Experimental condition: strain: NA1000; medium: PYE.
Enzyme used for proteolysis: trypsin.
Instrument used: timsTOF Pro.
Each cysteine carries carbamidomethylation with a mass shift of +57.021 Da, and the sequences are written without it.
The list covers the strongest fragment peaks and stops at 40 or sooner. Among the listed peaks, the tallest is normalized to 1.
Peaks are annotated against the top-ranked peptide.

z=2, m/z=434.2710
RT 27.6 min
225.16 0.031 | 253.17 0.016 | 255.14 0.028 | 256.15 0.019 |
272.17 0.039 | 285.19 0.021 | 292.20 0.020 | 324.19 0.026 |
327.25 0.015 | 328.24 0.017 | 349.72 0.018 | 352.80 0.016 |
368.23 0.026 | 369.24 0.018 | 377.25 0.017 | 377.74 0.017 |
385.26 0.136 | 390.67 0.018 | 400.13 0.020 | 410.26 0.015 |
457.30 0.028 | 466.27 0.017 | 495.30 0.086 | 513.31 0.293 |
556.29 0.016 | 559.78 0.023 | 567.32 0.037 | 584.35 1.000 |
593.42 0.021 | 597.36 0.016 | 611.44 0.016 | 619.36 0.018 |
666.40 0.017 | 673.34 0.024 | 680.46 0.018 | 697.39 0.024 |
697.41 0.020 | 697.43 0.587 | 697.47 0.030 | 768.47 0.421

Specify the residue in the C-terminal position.
R, arginine.

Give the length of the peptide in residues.
It contains 8 residues.

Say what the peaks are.
y2-NH3 = 255.14, y2 = 272.17, y3-NH3 = 368.23, y3 = 385.26, b5-NH3 = 466.27, y4 = 513.31, y5-NH3 = 567.32, y5 = 584.35, y6 = 697.43, y7 = 768.47

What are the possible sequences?
VAIAQLPR
How sure: very strong
Also possible: nothing close